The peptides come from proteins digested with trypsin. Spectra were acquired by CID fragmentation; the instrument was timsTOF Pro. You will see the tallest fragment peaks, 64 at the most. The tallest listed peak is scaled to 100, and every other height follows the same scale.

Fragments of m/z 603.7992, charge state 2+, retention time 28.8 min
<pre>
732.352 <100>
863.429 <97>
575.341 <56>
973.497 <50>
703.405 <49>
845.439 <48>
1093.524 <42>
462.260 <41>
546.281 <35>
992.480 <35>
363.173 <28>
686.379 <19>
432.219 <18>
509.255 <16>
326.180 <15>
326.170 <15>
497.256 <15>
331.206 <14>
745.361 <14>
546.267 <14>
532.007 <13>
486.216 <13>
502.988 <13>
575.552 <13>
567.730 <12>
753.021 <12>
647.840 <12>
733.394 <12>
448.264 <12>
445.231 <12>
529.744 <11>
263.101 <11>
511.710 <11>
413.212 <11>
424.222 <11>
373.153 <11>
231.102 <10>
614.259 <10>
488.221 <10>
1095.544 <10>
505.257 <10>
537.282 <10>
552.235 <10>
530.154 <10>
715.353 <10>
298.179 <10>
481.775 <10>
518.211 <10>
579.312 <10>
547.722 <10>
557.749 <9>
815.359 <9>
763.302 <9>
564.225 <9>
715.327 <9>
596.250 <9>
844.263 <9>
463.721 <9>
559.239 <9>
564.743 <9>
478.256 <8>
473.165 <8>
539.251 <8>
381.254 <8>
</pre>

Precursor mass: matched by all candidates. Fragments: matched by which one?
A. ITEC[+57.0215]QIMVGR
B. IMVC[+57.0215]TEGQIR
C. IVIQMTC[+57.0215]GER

Select A (ITEC[+57.0215]QIMVGR). The counts of b and y ions that match are 8 for A, 1 for B and 2 for C.

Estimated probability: 0.99
Ion assignments: y3 331.21 | y4 462.26 | y5 575.34 | y6 703.41 | y7 863.43 | y7(2+) 432.22 | y8 992.48 | y9 1093.52 | b6 745.36 | y4-NH3 445.23 | y6-NH3 686.38 | y8-NH3(2+) 488.22 | b3-H2O 326.17 | b4-H2O 486.22 | b5-H2O 614.26